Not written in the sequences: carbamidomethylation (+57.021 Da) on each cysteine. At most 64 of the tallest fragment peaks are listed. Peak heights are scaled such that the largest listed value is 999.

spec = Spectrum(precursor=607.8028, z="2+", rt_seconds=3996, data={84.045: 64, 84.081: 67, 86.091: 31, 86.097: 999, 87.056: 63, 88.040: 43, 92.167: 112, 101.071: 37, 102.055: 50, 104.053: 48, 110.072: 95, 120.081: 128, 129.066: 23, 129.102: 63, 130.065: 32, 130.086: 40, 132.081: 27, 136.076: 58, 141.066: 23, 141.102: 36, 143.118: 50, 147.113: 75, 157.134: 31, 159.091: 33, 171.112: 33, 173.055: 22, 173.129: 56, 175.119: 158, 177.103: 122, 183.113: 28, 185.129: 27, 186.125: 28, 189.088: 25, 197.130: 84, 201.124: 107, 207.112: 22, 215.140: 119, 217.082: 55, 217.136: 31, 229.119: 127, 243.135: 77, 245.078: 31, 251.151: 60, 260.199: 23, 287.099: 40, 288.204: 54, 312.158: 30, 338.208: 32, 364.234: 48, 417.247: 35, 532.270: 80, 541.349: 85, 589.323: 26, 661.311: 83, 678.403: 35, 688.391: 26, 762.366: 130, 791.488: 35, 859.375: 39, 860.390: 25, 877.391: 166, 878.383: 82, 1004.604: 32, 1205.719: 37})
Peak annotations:
ion	m/z
L/I immonium	86.10
y7	877.39
y1	175.12
y6	762.37
internal LD	229.12
internal EL-CO	215.14
internal LD-CO	201.12
a2	197.13
y5	661.31
y4	532.27
internal EL	243.14
a1	84.05
internal DT	217.08
y2	288.20
E immonium	102.06
D immonium	88.04
y7-H2O	859.38
Q immonium	101.07
y3	417.25
b3	338.21
internal ED	245.08
internal DT-CO	189.09
b2-H2O	207.11
Proposed peptide: [Gln->pyro-Glu]-QILDTEDELR
P(correct): 99%
Monoisotopic mass: 1213.5826 Da | Intensity explained: 57% | Protein's organism: Mus musculus | Observed mass: 1213.591 Da | Residues whose order the peaks leave open: Q1-L3

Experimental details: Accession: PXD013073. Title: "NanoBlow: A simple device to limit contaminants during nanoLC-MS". organism=Mus musculus. The digestion used trypsin. The mass spectrometer used was Q Exactive, with HCD as the fragmentation method.